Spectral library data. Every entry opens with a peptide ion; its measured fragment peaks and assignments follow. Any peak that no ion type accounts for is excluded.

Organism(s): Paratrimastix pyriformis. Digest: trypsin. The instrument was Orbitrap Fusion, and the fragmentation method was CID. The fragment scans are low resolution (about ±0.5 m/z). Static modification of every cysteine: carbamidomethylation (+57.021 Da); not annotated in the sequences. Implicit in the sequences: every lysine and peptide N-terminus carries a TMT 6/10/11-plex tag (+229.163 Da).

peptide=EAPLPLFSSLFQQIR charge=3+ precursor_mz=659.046
(288.2,89) <y2> / (416.3,315) <y3> / (499.3,357) <a3 or b7²⁺> / (533.8,96) <b8-H2O²⁺>
(544.3,266) <y4> / (633.8,860) <b10-H2O²⁺> / (640.4,548) <b4> / (641.3,294) <b4 M+1>
(691.3,639) <y5> / (804.5,97) <y6> / (844.7,275) <b13²⁺> / (850.5,294) <b6>
(901.2,999) <b14²⁺> / (997.5,128) <b7>
Posterior probability: 0.99